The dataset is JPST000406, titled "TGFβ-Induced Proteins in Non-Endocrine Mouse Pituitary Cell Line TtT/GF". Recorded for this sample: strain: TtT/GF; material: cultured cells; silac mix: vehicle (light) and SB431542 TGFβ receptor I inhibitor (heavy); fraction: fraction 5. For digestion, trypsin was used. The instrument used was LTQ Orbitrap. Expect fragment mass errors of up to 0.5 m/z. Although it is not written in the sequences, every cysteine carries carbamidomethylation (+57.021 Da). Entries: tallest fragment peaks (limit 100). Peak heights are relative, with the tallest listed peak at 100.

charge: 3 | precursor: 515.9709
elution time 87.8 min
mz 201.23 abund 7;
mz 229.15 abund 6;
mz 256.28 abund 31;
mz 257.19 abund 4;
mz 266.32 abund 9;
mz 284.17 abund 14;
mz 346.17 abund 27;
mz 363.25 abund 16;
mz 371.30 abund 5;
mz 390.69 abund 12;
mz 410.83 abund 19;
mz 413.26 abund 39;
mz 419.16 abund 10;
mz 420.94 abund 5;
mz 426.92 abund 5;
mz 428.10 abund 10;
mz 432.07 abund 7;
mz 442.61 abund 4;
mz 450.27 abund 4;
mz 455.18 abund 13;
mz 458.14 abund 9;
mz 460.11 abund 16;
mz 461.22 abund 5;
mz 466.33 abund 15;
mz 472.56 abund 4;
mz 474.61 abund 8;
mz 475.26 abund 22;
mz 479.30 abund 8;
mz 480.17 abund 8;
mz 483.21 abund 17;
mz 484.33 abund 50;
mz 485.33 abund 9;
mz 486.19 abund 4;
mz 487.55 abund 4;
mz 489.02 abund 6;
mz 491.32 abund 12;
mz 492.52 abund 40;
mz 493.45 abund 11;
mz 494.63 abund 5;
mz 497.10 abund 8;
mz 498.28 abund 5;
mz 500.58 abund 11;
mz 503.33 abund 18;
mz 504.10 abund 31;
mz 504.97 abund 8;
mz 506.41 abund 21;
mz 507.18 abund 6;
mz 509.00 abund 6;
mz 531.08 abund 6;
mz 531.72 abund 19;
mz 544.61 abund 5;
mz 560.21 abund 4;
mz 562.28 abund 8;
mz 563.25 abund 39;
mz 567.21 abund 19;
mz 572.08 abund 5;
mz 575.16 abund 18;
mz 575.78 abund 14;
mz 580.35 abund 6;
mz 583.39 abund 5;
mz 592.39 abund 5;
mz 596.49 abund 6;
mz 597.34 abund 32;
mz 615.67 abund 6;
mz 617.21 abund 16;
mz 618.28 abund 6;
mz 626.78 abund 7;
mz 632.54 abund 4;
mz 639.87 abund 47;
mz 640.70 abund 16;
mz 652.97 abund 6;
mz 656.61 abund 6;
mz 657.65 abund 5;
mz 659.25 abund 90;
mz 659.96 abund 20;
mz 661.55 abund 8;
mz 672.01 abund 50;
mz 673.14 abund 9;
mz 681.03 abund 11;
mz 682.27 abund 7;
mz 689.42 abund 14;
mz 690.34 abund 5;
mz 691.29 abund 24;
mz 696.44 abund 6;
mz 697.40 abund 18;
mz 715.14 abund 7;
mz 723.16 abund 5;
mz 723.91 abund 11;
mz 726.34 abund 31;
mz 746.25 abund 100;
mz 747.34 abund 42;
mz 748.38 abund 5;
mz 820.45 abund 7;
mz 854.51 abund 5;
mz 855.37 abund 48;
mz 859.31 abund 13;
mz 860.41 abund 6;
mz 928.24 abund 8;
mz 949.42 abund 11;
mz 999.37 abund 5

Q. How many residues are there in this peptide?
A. 13 amino acid residues.

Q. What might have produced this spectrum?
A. K(+6.02)VESLQEEIAFLK(+6.02) [99%]

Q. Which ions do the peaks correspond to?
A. [(346.17, "b6++ or b3-NH3"), (410.83, "b7++"), (413.26, "y3"), (419.16, "y7-H2O++"), (428.10, "y7++"), (450.27, "b4"), (475.26, "b8++"), (483.21, "y8-H2O++"), (484.33, "y4"), (485.33, "y4 iso1"), (492.52, "y8++"), (531.72, "b9++"), (563.25, "b5"), (567.21, "b10++"), (592.39, "y10++"), (597.34, "y5"), (691.29, "b6"), (697.40, "b12++ or y12-H2O++"), (726.34, "y6"), (820.45, "b7"), (855.37, "y7"), (949.42, "b8")]

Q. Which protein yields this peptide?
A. Vimentin (Vim, P20152), residues 223 to 235.

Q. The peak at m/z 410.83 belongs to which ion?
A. Peak at m/z 410.83, assigned b7++: the first 7 residues (KVESLQE), charge 2+.